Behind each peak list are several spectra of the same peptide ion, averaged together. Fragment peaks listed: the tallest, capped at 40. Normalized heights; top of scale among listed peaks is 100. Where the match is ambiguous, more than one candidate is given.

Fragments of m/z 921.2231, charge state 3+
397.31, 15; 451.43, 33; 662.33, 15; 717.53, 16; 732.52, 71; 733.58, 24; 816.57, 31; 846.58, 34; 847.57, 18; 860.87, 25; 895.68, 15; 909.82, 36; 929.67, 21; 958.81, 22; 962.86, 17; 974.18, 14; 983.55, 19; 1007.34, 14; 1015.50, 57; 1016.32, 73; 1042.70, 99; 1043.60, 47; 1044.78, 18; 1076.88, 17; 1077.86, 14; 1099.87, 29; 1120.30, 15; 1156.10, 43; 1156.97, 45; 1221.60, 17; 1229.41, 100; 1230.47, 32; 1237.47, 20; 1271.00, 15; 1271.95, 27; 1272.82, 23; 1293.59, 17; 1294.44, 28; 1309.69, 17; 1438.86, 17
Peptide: [+304.2054]-GQNLVLIPLADLINHNPAIK[+304.2054] (prob. 99%)
Share of listed intensity explained: 51%
Species: Arabidopsis thaliana
Fragment matches: {"y1": 451.43, "b10 2+ or y9 2+": 662.33, "b4": 717.53, "y4": 732.52, "y4 M+1": 733.58, "b5": 816.57, "y5": 846.58, "y5 M+1": 847.57, "y13 2+": 860.87, "b6": 929.67, "b15 2+": 958.81, "y6": 983.55, "b16 2+": 1015.50, "b7": 1042.70, "b7 M+1": 1043.60, "b18 2+": 1099.87, "b19 2+": 1156.10, "y10 or b11": 1438.86}

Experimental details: Sample: Arabidopsis thaliana. Peptides were fragmented with CID. Fragment masses are of low resolution, good to about 0.5 m/z.